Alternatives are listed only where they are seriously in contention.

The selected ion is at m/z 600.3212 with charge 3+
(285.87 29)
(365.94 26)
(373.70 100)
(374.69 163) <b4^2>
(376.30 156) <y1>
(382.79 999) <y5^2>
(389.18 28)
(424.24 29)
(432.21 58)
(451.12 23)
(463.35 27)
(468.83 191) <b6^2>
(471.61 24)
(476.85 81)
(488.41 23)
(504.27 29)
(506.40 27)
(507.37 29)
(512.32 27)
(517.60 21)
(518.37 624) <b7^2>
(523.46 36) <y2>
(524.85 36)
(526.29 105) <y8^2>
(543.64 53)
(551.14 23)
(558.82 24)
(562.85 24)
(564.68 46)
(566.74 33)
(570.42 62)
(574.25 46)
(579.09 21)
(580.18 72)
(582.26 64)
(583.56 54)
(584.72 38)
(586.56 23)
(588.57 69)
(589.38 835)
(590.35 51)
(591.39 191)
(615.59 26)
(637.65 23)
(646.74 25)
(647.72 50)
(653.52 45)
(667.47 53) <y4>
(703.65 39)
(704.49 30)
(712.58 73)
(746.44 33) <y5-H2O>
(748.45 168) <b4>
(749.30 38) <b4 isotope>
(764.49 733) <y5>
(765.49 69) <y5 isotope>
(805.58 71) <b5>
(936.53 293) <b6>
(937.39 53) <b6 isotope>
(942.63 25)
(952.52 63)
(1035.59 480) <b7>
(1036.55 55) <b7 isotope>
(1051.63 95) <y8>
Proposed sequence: (+229.16)-ELEFGMVPSGM(+15.99)K(+229.16)
Assignment confidence: confident
PTMs: a TMT 6/10/11-plex tag on the N-terminus, oxidation on M11 and a TMT 6/10/11-plex tag on K12
Molecular formula: C74[13C]8H133N15[15N]2O23S2
Monoisotopic mass: 1797.9411 Da
Bond coverage: 7 of 11
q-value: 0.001
From protein: B-cell CLL/lymphoma 9 protein (BCL9, O00512)
Residues: 706-717
Order taken from the database: E1-F4, S9-G10

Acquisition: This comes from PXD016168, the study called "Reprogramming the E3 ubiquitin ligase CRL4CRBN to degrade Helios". The origin of the sample is Homo sapiens. Sample conditions: run type: fraction series; strain: Jurkat; material: cells; health: T-cell acute lymphoblastic leukemia cell line; time: 4 hours; tmt channels: vehicle (DMSO) x3, ALV1 1 µM, ALV2 1 µM; fraction: 15. Digestion protease: trypsin. Mass spectrometer: Orbitrap Fusion Lumos. Fragmentation method: CID. MS2 resolution: low (0.5 m/z tolerance).